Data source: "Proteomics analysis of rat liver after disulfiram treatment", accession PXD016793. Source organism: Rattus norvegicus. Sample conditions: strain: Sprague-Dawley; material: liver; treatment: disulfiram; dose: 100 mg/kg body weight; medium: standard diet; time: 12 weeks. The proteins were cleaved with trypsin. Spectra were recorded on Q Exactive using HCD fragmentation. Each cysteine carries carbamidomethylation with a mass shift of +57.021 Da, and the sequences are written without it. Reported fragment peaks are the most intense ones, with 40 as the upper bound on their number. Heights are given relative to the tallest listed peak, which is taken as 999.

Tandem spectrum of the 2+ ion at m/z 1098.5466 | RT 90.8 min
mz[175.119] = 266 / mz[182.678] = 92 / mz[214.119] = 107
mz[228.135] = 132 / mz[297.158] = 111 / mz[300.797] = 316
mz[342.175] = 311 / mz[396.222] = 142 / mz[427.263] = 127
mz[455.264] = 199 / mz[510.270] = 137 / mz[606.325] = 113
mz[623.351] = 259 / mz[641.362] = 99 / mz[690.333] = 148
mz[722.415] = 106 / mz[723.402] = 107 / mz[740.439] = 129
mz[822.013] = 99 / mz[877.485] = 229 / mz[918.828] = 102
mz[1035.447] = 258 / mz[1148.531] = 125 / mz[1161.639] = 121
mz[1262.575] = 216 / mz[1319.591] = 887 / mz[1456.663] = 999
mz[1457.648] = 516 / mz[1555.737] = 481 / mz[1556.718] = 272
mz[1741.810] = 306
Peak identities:
  175.119 y1+
  214.119 int(VN)
  228.135 b3+
  342.175 b4+
  427.263 a5+
  455.264 b5+
  623.351 b7-H2O+
  641.362 b7+
  690.333 y6+
  722.415 b8-H2O+
  723.402 b8-NH3+
  740.439 b8+
  877.485 b9+
  1035.447 y9+
  1148.531 y10+
  1161.639 b12+
  1262.575 y11+
  1319.591 y12+
  1456.663 y13+
  1555.737 y14+
  1741.810 y16+
Best match: AGVNISVVHGNLSEEAANQMR
Certainty: 0.99
Modified residues: none
Chemical formula: C90H150N30O32S
Precursor error: +1.5 ppm
Explained intensity: 75%
Bonds covered: 11 of 20
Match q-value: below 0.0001
From protein: Oxygen-dependent coproporphyrinogen-III oxidase, mitochondrial (Cpox, Q3B7D0)
Residues: 192-212
Taxon: Rattus norvegicus
Neutral mass: 2195.079 Da